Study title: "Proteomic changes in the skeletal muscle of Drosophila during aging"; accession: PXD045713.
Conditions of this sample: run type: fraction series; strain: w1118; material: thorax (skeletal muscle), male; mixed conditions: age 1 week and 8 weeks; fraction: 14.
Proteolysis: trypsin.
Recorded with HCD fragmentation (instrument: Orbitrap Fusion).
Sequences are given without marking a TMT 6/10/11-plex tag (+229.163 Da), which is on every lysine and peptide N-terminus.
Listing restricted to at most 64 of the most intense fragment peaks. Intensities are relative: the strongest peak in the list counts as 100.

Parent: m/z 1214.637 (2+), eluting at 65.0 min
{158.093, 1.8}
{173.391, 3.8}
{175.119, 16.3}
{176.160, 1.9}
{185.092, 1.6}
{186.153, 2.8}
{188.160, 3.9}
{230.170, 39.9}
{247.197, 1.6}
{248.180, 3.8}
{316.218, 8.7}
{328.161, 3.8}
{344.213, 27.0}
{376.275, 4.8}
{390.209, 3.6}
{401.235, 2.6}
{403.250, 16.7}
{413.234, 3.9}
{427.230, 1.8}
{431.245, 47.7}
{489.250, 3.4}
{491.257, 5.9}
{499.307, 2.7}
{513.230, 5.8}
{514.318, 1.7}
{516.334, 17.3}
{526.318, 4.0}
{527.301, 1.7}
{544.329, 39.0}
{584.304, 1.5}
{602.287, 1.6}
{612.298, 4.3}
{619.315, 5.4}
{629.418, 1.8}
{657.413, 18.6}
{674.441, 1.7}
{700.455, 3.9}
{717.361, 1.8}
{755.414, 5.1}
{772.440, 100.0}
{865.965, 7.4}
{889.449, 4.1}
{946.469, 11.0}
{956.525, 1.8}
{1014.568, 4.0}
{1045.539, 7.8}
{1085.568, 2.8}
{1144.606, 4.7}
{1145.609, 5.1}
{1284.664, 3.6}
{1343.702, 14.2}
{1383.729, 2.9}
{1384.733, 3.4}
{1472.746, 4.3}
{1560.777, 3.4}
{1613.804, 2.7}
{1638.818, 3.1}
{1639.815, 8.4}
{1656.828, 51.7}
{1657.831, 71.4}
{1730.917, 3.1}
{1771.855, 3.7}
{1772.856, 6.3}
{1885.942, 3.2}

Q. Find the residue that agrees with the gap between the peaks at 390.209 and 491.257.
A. A residue mass of 101.048, that of threonine (T), matches the observed gap of 101.048.

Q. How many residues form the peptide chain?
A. Its length is 22 residues.

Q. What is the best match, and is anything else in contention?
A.
* NSILDPSEGAAVVGGNVQTSQR, high

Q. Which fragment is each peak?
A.
mz,ion
158.093,y1-NH3
175.119,y1
185.092,internal PS
230.170,cleaved tag
316.218,a1
328.161,internal VGGN
344.213,b1
390.209,y3
403.250,a2
413.234,b2-H2O
431.245,b2
491.257,y4
513.230,internal PSEGAA
516.334,a3
526.318,b3-H2O
527.301,b3-NH3
544.329,b3
602.287,y5-NH3
619.315,y5
629.418,a4
657.413,b4
755.414,b5-NH3
772.440,b5
889.449,y8
946.469,y9
956.525,b7
1045.539,y10
1085.568,b8
1144.606,y11
1145.609,y11 isotope
1284.664,b11
1343.702,y14
1383.729,b12
1384.733,b12 isotope
1472.746,y15
1638.818,y17-H2O
1639.815,y17-NH3
1656.828,y17
1657.831,y17 isotope
1771.855,y18
1772.856,y18 isotope